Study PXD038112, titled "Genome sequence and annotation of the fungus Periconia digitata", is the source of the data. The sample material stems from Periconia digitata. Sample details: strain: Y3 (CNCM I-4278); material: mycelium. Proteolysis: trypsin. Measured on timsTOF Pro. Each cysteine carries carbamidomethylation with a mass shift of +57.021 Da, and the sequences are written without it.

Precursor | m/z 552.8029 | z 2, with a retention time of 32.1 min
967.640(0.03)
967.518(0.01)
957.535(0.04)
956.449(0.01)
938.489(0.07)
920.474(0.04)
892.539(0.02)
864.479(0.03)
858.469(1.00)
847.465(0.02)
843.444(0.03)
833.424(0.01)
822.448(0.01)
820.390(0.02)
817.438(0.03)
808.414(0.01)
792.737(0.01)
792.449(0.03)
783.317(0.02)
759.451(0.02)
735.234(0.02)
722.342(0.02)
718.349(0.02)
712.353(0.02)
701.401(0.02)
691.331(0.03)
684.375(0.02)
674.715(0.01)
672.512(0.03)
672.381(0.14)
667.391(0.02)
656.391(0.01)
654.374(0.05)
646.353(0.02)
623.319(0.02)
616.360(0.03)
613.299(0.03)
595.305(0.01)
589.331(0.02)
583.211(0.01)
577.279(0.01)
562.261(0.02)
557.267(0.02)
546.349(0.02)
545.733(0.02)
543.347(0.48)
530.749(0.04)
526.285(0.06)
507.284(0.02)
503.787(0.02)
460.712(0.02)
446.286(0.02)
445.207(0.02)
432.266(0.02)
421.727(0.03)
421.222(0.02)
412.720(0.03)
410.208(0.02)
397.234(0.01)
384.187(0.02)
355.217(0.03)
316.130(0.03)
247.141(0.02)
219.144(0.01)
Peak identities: y4 446.29 | y5 543.35 | y6 672.38 | y7 858.47 | y8 957.54 | b2 247.14 | b4 562.26 | y6-H2O 654.37 | y7-NH3²⁺ 421.22 | a2 219.14
Peptide call: FVWEPSLVK [confident]
Calculated monoisotopic mass: 1103.6015 Da
Error: -9.3 ppm
Matched intensity: 59%
Bonds covered: 5 of 8
Species: Periconia digitata